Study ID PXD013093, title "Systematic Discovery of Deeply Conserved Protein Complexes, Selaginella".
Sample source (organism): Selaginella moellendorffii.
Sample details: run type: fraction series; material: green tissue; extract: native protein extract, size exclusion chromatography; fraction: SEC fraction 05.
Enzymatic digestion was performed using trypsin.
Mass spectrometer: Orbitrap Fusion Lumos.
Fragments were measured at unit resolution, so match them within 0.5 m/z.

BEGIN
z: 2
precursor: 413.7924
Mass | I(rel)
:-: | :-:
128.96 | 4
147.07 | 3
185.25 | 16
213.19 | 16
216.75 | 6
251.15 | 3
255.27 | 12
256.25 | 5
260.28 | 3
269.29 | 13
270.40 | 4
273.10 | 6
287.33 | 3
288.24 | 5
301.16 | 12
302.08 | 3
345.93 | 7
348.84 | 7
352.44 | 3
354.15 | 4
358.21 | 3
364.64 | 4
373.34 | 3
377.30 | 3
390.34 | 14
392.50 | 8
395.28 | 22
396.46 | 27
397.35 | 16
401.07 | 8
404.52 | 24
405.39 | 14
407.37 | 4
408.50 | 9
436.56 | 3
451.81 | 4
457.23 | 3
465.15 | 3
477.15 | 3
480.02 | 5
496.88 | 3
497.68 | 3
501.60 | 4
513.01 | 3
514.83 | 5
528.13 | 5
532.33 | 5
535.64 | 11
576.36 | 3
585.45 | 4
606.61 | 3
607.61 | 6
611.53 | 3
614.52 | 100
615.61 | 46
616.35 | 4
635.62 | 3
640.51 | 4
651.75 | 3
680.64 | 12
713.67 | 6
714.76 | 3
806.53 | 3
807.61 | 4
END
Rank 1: LVLQILK
Confidence: 80%
Competing matches: LVLQLLK, probability 15%
Leucine and isoleucine cannot be told apart here.
Annotated peaks (best match): 147.07 -> y1, 185.25 -> a2, 213.19 -> b2, 260.28 -> y2, 373.34 -> y3, 614.52 -> y5, 615.61 -> y5 isotope, 680.64 -> b6, 713.67 -> y6, 714.76 -> y6 isotope